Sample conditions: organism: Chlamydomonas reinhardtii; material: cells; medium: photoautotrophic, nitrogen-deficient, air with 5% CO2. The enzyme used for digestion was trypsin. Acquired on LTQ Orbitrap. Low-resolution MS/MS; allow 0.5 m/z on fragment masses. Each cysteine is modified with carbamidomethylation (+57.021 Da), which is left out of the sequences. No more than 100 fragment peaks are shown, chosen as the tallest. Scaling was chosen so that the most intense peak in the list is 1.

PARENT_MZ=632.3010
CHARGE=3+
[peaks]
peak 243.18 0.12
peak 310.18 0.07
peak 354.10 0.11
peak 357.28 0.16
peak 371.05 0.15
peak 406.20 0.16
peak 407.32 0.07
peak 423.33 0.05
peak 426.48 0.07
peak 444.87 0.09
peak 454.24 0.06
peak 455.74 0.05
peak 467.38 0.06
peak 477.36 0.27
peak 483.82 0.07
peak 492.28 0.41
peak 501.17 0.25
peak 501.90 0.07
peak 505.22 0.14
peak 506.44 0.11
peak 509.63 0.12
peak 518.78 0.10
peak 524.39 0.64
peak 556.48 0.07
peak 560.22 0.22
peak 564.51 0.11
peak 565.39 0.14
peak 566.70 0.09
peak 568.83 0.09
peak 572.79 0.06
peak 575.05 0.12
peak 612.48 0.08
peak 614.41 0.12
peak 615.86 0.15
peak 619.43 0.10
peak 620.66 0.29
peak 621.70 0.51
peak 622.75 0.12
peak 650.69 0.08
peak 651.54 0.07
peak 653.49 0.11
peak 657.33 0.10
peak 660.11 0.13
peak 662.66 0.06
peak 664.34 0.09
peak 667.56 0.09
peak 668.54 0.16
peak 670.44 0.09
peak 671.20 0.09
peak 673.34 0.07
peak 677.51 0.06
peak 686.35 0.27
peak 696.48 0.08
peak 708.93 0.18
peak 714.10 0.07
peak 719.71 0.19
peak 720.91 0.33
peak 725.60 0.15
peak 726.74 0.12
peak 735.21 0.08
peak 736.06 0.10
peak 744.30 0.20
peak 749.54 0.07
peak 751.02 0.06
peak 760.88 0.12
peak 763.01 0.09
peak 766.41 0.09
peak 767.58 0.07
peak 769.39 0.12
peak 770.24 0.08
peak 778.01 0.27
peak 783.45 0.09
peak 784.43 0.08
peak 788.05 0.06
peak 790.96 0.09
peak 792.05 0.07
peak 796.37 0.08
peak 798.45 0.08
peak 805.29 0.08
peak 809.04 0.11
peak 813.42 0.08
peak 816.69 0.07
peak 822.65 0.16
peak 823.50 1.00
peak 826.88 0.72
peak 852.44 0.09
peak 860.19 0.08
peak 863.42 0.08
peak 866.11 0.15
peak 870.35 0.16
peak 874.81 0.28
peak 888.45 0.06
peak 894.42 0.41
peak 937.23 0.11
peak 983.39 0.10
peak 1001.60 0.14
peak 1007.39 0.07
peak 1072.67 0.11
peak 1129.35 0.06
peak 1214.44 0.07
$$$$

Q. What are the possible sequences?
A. NGAGASGAAGSSLAGLES[Phospho]PIK
Chance of being right: 99%

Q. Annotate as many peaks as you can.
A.
* 357.28 = y3
* 524.39 = y4
* 653.49 = y5
* 766.41 = y6
* 823.50 = y7
* 894.42 = y8
* 1007.39 = y9
* 719.71 = y15²⁺
* 763.01 = y16²⁺
* 798.45 = y17²⁺
* 826.88 = y18²⁺
* 243.18 = b3
* 371.05 = b5
* 657.33 = b9
* 888.45 = b12
* 444.87 = b12²⁺
* 1001.60 = b13
* 1072.67 = b14
* 565.39 = b15²⁺
* 621.70 = b16²⁺
* 686.35 = b17²⁺
* 426.48 = y4-H3PO4
* 668.54 = y6-H3PO4
* 725.60 = y7-H3PO4
* 796.37 = y8-H3PO4
* 714.10 = y16-H3PO4²⁺
* 492.28 = b13-H2O²⁺
* 556.48 = b15-H2O²⁺
* 677.51 = b17-H2O²⁺
* 720.91 = b18-H3PO4²⁺
* 769.39 = b19-H3PO4²⁺
* 866.11 = b20-H2O²⁺

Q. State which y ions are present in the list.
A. y3, y4, y5, y6, y7, y8, y9, y15, y16, y17 and y18.

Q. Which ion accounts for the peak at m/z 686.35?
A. The peak at m/z 686.35 belongs to b17²⁺, i.e. the first 17 residues (NGAGASGAAGSSLAGLE), charge 2+.